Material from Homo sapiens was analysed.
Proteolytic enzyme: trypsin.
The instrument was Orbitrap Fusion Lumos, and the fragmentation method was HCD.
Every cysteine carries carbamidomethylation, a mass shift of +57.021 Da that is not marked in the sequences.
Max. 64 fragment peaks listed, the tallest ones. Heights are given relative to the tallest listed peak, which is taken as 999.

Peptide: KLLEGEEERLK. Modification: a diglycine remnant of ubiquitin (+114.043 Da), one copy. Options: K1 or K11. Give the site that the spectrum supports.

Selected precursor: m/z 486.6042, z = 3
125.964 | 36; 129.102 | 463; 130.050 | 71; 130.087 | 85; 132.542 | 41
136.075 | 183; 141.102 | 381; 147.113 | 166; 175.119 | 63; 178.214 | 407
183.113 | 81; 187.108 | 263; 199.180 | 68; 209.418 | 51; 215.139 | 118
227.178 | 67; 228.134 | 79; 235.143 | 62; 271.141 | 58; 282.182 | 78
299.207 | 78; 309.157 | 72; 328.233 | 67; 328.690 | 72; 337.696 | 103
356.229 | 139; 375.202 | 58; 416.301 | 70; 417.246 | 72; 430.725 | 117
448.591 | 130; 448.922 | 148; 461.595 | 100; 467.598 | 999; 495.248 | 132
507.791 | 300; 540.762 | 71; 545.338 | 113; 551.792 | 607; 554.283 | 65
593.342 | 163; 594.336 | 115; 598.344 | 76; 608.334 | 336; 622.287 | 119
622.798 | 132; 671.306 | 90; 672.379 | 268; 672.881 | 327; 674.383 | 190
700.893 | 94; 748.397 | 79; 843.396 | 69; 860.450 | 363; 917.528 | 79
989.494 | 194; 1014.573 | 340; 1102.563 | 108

A modification at K1 accounts for y9++ at 551.792, y10++ at 608.334 and y7 at 860.450, whereas one at K11 does not. It sits on K1: K(+114.04)LLEGEEERLK.

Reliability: 0.99
Annotated peaks:
* 147.113 = y1
* 416.301 = y3
* 545.338 = y4
* 674.383 = y5
* 337.696 = y5++
* 860.450 = y7
* 430.725 = y7++
* 989.494 = y8
* 495.248 = y8++
* 1102.563 = y9
* 551.792 = y9++
* 608.334 = y10++
* 356.229 = b2
* 129.102 = y1-H2O
* 130.087 = y1-NH3
* 328.690 = y5-H2O++
* 328.233 = a2